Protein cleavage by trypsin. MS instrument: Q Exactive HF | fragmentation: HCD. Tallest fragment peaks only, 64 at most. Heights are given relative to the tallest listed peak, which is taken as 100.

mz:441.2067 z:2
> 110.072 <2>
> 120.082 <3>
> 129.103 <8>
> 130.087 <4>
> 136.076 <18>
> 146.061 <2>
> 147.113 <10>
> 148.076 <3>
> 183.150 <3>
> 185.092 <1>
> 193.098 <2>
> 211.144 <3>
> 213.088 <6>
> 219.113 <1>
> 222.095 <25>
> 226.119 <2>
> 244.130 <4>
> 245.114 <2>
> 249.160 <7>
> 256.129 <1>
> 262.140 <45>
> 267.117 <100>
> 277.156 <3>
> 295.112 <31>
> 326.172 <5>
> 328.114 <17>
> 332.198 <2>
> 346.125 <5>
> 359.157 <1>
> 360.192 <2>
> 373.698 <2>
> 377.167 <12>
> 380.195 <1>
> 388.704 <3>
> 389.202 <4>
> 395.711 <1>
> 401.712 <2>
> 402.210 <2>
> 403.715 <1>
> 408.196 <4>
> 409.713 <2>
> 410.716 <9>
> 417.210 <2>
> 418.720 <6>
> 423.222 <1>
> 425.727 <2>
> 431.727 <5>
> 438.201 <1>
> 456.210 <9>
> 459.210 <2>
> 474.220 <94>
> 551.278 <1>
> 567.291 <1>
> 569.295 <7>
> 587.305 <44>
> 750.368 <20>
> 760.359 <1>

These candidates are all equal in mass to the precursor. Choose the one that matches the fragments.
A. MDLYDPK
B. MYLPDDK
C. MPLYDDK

MYLPDDK, choice B.

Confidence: high, 99%
Fragment assignments: [(267.117, "a2+"), (474.220, "y4+"), (262.140, "y2+"), (587.305, "y5+"), (295.112, "b2+"), (750.368, "y6+"), (136.076, "imm. Y"), (328.114, "int. PDD"), (377.167, "y3+"), (147.113, "y1+"), (456.210, "y4-H2O+"), (129.103, "y1-H2O+"), (569.295, "y5-H2O+"), (249.160, "int. YL-CO"), (213.088, "int. PD"), (326.172, "int. LPD"), (244.130, "y2-H2O+"), (408.196, "b3+"), (130.087, "y1-NH3+"), (277.156, "int. YL"), (211.144, "int. LP"), (183.150, "int. LP-CO"), (245.114, "y2-NH3+"), (359.157, "y3-H2O+"), (185.092, "int. PD-CO")]